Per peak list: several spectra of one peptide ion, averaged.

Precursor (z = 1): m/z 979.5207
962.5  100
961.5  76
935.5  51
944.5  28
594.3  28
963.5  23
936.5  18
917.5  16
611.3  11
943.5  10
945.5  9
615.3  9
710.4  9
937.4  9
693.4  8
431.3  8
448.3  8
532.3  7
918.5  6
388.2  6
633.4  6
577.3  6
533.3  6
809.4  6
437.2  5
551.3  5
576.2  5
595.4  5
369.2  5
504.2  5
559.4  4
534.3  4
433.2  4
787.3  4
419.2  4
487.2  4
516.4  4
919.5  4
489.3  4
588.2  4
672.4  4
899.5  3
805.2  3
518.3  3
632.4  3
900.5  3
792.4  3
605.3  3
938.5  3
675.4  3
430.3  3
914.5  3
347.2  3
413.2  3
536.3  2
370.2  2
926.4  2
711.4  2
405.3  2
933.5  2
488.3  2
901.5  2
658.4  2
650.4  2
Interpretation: GIVVYTGDR
Assignment confidence: confident
Mods: none
Chemical formula: C43H70N12O14
Bonds covered: 3 of 8
Species: Rattus norvegicus
Residues whose order the peaks leave open: G1-V3, T6-R9
Ions assigned:
448.3 y4
594.3 y5-NH3
595.4 y5-NH3 isotope
611.3 y5
615.3 b6-H2O
710.4 y6
711.4 y6 isotope
961.5 prec-H2O
962.5 prec-NH3

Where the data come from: The sample derives from Rattus norvegicus. Peptides were fragmented with CID. Fragments were measured at unit resolution, so match them within 0.5 m/z.